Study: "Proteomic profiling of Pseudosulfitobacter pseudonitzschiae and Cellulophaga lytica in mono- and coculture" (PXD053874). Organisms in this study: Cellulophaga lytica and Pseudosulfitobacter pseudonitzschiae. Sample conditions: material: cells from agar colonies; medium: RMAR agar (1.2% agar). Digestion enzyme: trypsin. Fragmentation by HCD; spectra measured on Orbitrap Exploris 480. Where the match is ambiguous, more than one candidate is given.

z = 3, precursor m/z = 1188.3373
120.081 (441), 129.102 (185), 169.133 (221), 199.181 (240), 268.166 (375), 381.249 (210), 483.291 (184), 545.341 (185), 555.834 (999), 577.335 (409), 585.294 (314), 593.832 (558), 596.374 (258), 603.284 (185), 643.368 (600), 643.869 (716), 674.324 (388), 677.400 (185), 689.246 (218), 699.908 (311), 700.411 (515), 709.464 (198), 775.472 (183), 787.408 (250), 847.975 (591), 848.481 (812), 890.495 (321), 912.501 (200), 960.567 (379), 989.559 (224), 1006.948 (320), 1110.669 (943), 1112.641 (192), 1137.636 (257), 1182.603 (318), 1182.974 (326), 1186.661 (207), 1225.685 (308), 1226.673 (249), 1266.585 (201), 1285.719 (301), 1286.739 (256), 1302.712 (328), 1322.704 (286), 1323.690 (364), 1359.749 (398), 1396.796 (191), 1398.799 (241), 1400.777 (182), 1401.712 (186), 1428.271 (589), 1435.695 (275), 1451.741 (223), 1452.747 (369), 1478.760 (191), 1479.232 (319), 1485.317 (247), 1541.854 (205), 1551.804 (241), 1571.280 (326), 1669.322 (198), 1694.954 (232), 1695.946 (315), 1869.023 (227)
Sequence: VGLAAALLHNPEVLILDEPTTGLDPNQLLEIRK
Chance of being right: 90%
Not ruled out: -
Intensity explained: 47%
Backbone bonds with an ion: 12 of 32
Protein match: Gliding motility-associated ABC transporter ATP-binding subunit GldA (Celly_1982, F0RDP3)
Location: 137-169
Taxon: Cellulophaga lytica
Peak labels:
555.834	y9^2
1110.669	y9
848.481	y15^2 M+1
643.869	b13^2 M+1
643.368	b13^2
847.975	y15^2
593.832	b12^2
700.411	b14^2 M+1
960.567	b10
1323.690	b26-H2O^2
1695.946	y15 M+1
699.908	b14^2
1225.685	y10
1285.719	b13
596.374	b7
1398.799	b14
1694.954	y15
1869.023	b18
1186.661	b12
912.501	y16^2
709.464	b8
129.102	a2
545.341	y4
483.291	b6